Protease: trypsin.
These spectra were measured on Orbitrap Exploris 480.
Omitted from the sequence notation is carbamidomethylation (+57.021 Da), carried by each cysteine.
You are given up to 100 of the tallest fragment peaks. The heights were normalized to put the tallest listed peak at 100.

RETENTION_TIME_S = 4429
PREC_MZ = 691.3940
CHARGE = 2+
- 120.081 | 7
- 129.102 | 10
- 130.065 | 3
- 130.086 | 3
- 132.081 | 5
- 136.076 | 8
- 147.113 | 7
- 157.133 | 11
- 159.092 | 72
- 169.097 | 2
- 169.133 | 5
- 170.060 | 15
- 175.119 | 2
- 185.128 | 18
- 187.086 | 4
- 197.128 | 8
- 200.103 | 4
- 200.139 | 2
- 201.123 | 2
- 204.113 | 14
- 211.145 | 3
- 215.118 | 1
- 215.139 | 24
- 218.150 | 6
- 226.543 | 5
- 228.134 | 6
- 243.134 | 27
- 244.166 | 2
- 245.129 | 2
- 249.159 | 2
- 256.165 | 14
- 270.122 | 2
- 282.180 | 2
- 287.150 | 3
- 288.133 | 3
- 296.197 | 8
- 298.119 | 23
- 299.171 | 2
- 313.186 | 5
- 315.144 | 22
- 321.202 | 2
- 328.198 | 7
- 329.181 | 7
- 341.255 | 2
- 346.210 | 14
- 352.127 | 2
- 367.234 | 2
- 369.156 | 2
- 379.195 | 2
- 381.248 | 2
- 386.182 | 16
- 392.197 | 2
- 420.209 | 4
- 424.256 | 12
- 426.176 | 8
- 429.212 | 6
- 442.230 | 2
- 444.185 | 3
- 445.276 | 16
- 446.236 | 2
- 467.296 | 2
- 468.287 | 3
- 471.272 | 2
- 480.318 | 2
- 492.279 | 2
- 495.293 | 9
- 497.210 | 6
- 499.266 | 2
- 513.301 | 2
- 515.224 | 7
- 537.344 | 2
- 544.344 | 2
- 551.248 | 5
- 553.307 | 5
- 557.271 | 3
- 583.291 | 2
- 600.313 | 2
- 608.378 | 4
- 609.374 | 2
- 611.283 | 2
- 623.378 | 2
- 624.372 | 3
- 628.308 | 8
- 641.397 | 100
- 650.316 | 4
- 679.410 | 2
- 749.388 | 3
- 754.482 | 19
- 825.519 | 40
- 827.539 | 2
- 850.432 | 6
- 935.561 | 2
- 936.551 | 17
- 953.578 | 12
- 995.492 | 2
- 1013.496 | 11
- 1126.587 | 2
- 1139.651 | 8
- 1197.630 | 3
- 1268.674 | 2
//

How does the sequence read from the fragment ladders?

Precursor: m/z 691.3940; charge: 2+; neutral mass: 1380.773 Da.

y ladder, read from the C-terminal end, beginning with water plus a proton (19.018):
y1 147.113: +128.095 = K
y2 218.150: +71.037 = A
y3 346.210: +128.060 = Q
y4 445.276: +99.066 = V
y5 544.344: +99.068 = V
y6 641.397: +97.053 = P
y7 754.482: +113.085 = L/I
y8 825.519: +71.037 = A
y9 953.578: +128.059 = Q
y10 1139.651: +186.073 = W
Remainder from the last y ion to MH+: 242.13 = tentatively E + L/I, or K + N, order unknown

b ions read from the N-terminal end; the starting point is a proton (1.007):
b2 243.134: +242.127 = tentatively E + L/I, or K + N, order unknown
b3 429.212: +186.078 = W
b4 557.271: +128.059 = Q
b5 628.308: +71.037 = A

These steps get as far as [242.127]WQALPVVQAK, leaving the gaps open. Mass does not tell L from I, so L stands for either.

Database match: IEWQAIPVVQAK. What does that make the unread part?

242.127 = IE (calculated 242.127)
The peptide's calculated mass is 1380.777 Da.

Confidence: secure
Peak labels: 129.102 y1-H2O+, 130.086 y1-NH3+, 147.113 y1+, 159.092 imm(W), 169.133 int PV-CO, 197.128 int PV, 200.103 int QA, 200.139 y2-H2O+, 201.123 y2-NH3+, 211.145 int IP, 215.139 a2+, 218.150 y2+, 228.134 int VQ, 243.134 b2+, 282.180 int AIP, 287.150 int WQ-CO, 296.197 int PVV, 299.171 int VQA, 313.186 int QAI, 315.144 int WQ, 321.202 y6++, 328.198 y3-H2O+, 329.181 y3-NH3+, 346.210 y3+, 381.248 int AIPV, 386.182 int WQA, 424.256 int PVVQ, 426.176 int EWQ-H2O, 429.212 b3+, 444.185 int EWQ, 445.276 y4+, 495.293 int PVVQA, 499.266 int WQAI, 515.224 int EWQA, 544.344 y5+, 557.271 b4+, 600.313 a5+, 611.283 b5-NH3+, 624.372 y6-NH3+, 628.308 b5+, 641.397 y6+, 754.482 y7+, 825.519 y8+, 936.551 y9-NH3+, 953.578 y9+, 1139.651 y10+
Probable co-eluting peptide: IAAIYTVVMGSEK [z=2] - 185.128 b2+, 256.165 b3+, 420.209 y4+, 551.248 y5+, 650.316 y6+, 749.388 y7+, 850.432 y8+, 1013.496 y9+, 1126.587 y10+